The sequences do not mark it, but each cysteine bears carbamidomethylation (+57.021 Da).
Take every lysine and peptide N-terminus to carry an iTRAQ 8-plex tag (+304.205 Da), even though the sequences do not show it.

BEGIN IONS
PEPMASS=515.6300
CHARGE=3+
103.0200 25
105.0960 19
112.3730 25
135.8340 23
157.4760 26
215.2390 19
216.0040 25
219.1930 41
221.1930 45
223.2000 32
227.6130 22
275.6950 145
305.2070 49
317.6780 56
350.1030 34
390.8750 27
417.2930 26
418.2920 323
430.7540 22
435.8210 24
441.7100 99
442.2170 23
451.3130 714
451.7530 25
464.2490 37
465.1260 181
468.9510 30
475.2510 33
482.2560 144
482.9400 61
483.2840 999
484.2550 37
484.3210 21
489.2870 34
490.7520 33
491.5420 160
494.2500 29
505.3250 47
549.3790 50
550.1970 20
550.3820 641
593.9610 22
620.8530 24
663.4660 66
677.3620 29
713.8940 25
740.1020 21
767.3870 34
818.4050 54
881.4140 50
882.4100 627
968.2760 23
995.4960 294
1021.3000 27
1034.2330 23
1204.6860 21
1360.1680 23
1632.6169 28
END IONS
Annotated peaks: 451.31 -> y1 +K, 550.38 -> y2 +V, 275.70 -> y2²⁺, 663.47 -> y3 +I, 418.29 -> b1 +I, 505.33 -> b2 +S, 767.39 -> b4 +M[Oxidation]D, 882.41 -> b5 +D, 995.50 -> b6 +I, 465.13 -> internal-SM[Oxidation]DD
Call: ISM[Oxidation]DDIVK - almost certain
Mods: oxidation on M3
Molecular formula: C53[13C]14H117N15[15N]2O21S
Calculated mass: 1543.8741 Da
Share of listed intensity explained: 53%
Source protein: Phosphoenolpyruvate/phosphate translocator (Tpt1, Q84XB7)
Precursor neutral mass: 1543.868 Da
Stretches of unproven order: M3-D4

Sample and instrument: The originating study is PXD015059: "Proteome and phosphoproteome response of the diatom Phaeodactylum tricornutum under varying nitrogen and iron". The sample under study is from Phaeodactylum tricornutum. Sample details: material: cells. The protease here was trypsin. Acquisition instrument: LTQ Orbitrap Velos.